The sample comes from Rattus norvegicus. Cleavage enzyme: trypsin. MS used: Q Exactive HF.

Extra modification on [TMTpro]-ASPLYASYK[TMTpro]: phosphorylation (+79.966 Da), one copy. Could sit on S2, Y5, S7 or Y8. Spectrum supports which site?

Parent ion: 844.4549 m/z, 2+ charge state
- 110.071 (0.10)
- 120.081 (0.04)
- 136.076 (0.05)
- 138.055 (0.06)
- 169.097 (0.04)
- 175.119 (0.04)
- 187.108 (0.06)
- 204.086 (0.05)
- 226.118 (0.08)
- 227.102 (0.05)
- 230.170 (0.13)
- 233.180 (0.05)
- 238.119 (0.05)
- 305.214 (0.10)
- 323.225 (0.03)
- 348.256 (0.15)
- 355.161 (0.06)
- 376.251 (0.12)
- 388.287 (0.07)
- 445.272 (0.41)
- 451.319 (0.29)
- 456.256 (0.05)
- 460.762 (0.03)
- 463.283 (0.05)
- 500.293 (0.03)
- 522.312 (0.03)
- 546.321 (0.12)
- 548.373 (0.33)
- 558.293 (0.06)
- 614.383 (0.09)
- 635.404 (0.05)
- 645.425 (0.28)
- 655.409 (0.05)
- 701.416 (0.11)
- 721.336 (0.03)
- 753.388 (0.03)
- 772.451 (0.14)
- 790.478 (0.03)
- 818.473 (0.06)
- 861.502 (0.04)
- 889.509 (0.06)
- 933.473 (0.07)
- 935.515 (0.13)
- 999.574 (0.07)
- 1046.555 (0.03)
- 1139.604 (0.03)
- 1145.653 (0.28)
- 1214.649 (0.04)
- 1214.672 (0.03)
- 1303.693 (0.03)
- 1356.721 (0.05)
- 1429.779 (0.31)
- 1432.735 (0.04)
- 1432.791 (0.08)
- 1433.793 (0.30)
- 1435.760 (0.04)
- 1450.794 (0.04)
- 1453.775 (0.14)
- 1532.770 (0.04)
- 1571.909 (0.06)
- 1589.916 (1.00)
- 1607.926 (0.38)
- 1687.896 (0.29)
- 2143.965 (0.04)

Site = S2; peptide = [TMTpro]-AS[Phospho]PLYASYK[TMTpro]. A fit to b4 at 753.388, y5 at 935.515 and y7 at 1145.653 is obtained with S2 and not with Y5. y4 at 772.451, y5 at 935.515 and y7 at 1145.653: consistent with S2, not with S7. Agreement with y4 at 772.451, y5 at 935.515 and y7 at 1145.653 is found for S2 but not for Y8.

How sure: 0.99
Labelled peaks: {"y1": 451.319, "y2": 614.383, "y3": 701.416, "y4": 772.451, "y5": 935.515, "y7": 1145.653, "b1": 376.251, "b4": 753.388, "y8-H3PO4": 1214.672, "b2-H3PO4": 445.272, "b4-H3PO4": 655.409, "b5-H3PO4": 818.473, "b6-H3PO4": 889.509, "b8-H3PO4": 1139.604, "a1": 348.256, "p": 1687.896, "immonium Y": 136.076, "cleaved tag": 305.214}